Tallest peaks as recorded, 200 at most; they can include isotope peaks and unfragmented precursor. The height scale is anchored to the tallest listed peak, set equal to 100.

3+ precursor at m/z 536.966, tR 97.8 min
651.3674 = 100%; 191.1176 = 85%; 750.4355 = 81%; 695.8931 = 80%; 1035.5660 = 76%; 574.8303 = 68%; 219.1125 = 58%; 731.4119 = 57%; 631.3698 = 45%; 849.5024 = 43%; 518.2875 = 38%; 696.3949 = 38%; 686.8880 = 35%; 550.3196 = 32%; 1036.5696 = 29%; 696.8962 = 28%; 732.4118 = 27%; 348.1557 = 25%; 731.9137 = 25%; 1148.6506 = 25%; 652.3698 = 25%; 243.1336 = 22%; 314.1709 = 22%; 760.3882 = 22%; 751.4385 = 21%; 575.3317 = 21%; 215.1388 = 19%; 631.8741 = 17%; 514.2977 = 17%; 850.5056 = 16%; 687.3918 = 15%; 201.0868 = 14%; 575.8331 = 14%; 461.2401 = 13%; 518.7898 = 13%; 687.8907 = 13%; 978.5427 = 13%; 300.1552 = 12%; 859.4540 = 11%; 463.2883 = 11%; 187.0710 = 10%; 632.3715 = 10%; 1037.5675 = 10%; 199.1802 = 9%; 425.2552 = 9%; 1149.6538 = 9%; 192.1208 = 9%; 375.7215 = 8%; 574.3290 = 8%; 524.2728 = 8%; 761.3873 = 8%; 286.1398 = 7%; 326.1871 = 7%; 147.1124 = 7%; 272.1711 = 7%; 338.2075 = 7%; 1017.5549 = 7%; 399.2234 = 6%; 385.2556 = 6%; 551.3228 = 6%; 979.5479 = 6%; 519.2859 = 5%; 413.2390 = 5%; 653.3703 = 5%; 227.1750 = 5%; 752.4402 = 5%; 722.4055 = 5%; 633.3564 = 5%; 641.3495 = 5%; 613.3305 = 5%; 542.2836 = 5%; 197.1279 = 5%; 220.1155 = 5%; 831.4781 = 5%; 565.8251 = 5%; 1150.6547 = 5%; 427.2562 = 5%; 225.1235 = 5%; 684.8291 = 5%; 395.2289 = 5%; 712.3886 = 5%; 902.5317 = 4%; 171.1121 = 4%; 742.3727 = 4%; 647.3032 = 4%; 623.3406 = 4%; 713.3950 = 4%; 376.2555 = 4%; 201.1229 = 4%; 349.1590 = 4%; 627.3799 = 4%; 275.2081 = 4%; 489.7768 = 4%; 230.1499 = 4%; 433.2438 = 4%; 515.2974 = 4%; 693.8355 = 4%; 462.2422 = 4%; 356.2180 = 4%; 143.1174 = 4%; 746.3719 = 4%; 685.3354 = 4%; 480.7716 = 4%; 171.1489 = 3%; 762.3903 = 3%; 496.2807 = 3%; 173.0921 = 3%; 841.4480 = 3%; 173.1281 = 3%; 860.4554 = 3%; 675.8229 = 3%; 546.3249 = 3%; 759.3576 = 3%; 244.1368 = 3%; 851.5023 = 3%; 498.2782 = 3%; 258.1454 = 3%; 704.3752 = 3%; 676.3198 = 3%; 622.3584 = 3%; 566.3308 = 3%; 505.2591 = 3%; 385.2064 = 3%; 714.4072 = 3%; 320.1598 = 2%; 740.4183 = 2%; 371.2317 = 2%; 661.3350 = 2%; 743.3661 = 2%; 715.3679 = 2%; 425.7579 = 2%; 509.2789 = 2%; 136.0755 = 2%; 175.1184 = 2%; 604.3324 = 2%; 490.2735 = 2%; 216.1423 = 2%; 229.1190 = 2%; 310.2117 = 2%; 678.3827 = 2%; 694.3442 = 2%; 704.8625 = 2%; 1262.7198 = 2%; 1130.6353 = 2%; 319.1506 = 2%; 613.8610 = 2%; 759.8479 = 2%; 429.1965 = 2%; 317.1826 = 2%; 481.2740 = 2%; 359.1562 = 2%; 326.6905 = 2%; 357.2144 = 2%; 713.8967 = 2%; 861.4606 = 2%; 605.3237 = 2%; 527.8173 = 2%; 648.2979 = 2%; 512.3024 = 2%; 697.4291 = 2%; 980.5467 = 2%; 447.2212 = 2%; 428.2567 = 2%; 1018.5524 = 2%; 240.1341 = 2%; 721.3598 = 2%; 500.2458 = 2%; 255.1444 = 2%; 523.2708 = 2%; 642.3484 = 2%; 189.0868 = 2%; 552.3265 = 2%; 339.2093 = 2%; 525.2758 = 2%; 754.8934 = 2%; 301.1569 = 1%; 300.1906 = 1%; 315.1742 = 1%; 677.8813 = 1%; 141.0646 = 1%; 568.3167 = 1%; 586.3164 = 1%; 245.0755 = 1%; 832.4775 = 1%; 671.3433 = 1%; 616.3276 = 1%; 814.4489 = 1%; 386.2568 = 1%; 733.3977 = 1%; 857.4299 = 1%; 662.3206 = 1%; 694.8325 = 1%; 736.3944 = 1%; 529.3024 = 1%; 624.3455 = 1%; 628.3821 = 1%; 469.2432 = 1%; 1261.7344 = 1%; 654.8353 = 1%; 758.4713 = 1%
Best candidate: FAELLGEVVTSSTKK, probability 99%
Modified residues: none
Chemical formula: C72H121N17O24
Monoisotopic mass: 1607.8770 Da
Explained intensity: 87%
Bonds covered: 14 of 14
Neutral mass: 1607.876 Da
Peak annotations: internal LG-CO = 143.1174, y1 = 147.1124, internal LG = 171.1121, internal AE-CO = 173.0921, internal VT-CO = 173.1281, internal GE = 187.0710, internal TS = 189.0868, a2 = 191.1176, a2 13C = 192.1208, internal LL-CO = 199.1802, internal AE = 201.0868, internal VT = 201.1229, internal EL-CO = 215.1388, internal EL-CO 13C = 216.1423, b2 = 219.1125, b2 13C = 220.1155, internal EL-H2O = 225.1235, internal LL = 227.1750, internal EV = 229.1190, internal TK = 230.1499, internal EL = 243.1336, internal EL 13C = 244.1368, y2 = 275.2081, internal GEV = 286.1398, internal LGE = 300.1552, internal VVT = 300.1906, internal LGE 13C = 301.1569, internal AEL = 314.1709, internal AEL 13C = 315.1742, y6-H2O^2+ = 317.1826, a3 = 320.1598, y6^2+ = 326.1871, y6^2+ 13C = 326.6905, internal ELL-H2O = 338.2075, internal ELL-H2O 13C = 339.2093, b3 = 348.1557, b3 13C = 349.1590, internal ELL = 356.2180, y7^2+ = 375.7215, y3 = 376.2555, internal GEVV = 385.2064, internal LGEV = 399.2234, internal ELLG = 413.2390, y8^2+ = 425.2552, y8^2+ 13C = 425.7579, internal AELL = 427.2562, internal AELL 13C = 428.2567, a4 = 433.2438, b4 = 461.2401, b4 13C = 462.2422, y4 = 463.2883, y9-H2O^2+ = 480.7716, y9-H2O^2+ 13C = 481.2740, y9^2+ = 489.7768, y10-H2O^2+ = 509.2789, y10^2+ = 518.2875, y10^2+ 13C = 518.7898, a5 = 546.3249, y5 = 550.3196, y5 13C = 551.3228, y5 13C2 = 552.3265, y11-H2O^2+ = 565.8251, y11-H2O^2+ 13C = 566.3308, b5 = 574.3290, y11^2+ = 574.8303, y11^2+ 13C = 575.3317, y11^2+ 13C2 = 575.8331, b6-H2O = 613.3305, y12^2+ = 631.3698, y12^2+ 13C = 631.8741, y12^2+ 13C2 = 632.3715, y6-H2O = 633.3564, y6 = 651.3674, y6 13C = 652.3698, y6 13C2 = 653.3703, y13-H2O^2+ = 686.8880, y13-H2O^2+ 13C = 687.3918, y13-H2O^2+ 13C2 = 687.8907, y13^2+ = 695.8931, y13^2+ 13C = 696.3949, y13^2+ 13C2 = 696.8962, y14-H2O^2+ = 722.4055, y14^2+ = 731.4119, y14^2+ 13C = 731.9137, y14^2+ 13C2 = 732.4118, b7-H2O = 742.3727, y7 = 750.4355, y7 13C = 751.4385, y7 13C2 = 752.4402, b7 = 760.3882, b7 13C = 761.3873, b7 13C2 = 762.3903, b8-H2O = 841.4480, y8 = 849.5024, y8 13C = 850.5056, y8 13C2 = 851.5023, b8 = 859.4540, b8 13C = 860.4554, b8 13C2 = 861.4606, y9 = 978.5427, y9 13C = 979.5479, y9 13C2 = 980.5467, y10-H2O = 1017.5549, y10-H2O 13C = 1018.5524, y10 = 1035.5660, y10 13C = 1036.5696, y10 13C2 = 1037.5675, y11-H2O = 1130.6353, y11 = 1148.6506, y11 13C = 1149.6538, y11 13C2 = 1150.6547, y12 = 1261.7344

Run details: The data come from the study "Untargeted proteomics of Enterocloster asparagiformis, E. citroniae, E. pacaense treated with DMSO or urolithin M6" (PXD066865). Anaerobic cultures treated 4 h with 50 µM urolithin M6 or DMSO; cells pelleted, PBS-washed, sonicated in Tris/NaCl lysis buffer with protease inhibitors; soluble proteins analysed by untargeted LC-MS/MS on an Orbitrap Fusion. Digestion of the proteins employed trypsin. Measurements were performed with Orbitrap Fusion as the instrument.